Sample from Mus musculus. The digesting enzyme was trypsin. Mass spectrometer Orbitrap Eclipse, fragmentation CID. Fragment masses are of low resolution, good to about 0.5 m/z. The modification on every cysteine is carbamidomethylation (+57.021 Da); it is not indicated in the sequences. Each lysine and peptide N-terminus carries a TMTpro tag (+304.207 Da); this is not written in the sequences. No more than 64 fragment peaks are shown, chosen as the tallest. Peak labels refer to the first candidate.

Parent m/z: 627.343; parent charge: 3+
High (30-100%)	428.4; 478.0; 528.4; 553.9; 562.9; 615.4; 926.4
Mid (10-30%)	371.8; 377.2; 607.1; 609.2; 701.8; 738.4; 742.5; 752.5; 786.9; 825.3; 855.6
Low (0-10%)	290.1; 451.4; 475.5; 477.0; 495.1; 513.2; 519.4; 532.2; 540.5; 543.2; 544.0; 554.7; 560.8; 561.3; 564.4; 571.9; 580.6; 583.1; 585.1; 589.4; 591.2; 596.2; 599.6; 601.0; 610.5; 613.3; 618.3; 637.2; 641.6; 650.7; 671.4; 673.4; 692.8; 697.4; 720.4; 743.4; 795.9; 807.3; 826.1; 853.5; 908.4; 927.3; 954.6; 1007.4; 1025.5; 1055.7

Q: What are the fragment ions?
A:
290.1 → y2
371.8 → b5²⁺
377.2 → y3
428.4 → b6²⁺
475.5 → b2
478.0 → b7²⁺ or y4
513.2 → y9²⁺
519.4 → b8-H2O²⁺
528.4 → b8²⁺
562.9 → b9-H2O²⁺
571.9 → b9²⁺
607.1 → y5
671.4 → b4
701.8 → b11²⁺
738.4 → y6
742.5 → b5
743.4 → b5+i
752.5 → b12²⁺
786.9 → b13-H2O²⁺
795.9 → b13²⁺
825.3 → y7
826.1 → y7+i
855.6 → b6
908.4 → y8-H2O
926.4 → y8
927.3 → y8+i
954.6 → b7
1025.5 → y9
1055.7 → b8

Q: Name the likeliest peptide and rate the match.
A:
1. GLPVALVTSMETSDR (high)

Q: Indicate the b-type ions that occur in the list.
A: b2, b4, b5, b6, b7, b8, b9, b11, b12 and b13.